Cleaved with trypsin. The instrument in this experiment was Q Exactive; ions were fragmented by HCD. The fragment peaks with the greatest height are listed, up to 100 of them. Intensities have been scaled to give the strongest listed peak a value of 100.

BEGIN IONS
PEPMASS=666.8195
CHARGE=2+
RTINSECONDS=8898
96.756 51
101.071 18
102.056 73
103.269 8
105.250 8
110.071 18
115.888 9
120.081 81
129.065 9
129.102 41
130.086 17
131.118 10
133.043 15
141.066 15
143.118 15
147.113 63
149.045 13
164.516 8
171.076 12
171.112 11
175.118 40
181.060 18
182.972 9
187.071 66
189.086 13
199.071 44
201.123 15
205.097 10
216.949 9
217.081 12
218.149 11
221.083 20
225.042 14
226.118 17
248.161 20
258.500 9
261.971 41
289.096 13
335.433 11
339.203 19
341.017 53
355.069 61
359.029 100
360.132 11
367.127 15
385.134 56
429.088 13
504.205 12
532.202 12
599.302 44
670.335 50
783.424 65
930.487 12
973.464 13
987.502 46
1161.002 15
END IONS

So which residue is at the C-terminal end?
It is lysine (K).

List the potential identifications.
* ESEGFLATSYTK, very strong

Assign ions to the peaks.
- 120.081: imm F
- 102.056: a(1)
- 187.071: EG internal
- 783.424: y(7)
- 147.113: y(1)
- 385.134: b(4)-H2O
- 670.335: y(6)
- 987.502: y(9)
- 599.302: y(5)
- 199.071: b(2)-H2O
- 129.102: y(1)-H2O
- 248.161: y(2)
- 130.086: y(1)-NH3
- 189.086: a(2)
- 217.081: b(2)
- 532.202: b(5)-H2O
- 930.487: y(8)
- 205.097: GF internal

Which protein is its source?
Retinol dehydrogenase 13 (TRIADDRAFT_26230, B3RZ14, Trichoplax adhaerens), residues 243 to 254.